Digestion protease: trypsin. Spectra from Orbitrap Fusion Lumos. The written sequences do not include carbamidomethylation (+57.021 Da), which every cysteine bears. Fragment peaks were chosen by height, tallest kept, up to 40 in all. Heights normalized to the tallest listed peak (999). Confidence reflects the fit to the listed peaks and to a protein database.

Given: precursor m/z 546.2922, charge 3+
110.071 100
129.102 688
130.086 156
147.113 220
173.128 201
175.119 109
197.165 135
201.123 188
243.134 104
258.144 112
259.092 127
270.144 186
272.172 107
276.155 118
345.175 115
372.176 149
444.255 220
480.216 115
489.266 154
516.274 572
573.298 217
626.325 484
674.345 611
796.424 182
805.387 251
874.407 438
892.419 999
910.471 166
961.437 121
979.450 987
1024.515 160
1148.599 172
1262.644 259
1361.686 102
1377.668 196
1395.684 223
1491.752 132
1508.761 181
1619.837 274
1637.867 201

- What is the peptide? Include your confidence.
  KIEEINNGLHNVEK
Estimated probability: 99%

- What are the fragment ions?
  110.07 (Imm-H); 129.10 (y1-H2O); 130.09 (y1-NH3); 147.11 (y1); 258.14 (y2-H2O); 276.16 (y2); 372.18 (IEE internal); 480.22 (HNVE internal); 489.27 (y4); 626.33 (y5); 796.42 (y7); 910.47 (y8); 1024.52 (y9); 1148.60 (b10); 1262.64 (b11); 1377.67 (y12-H2O); 1395.68 (y12); 1491.75 (y13-NH3); 1508.76 (y13)

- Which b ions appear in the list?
  b10 and b11.

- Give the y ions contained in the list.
  y1, y2, y4, y5, y7, y8, y9, y12 and y13.

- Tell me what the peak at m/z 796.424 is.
  m/z 796.424 corresponds to y7, i.e. the last 7 residues (GLHNVEK), charge 1+.

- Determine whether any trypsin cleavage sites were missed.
  1 in total, after K1.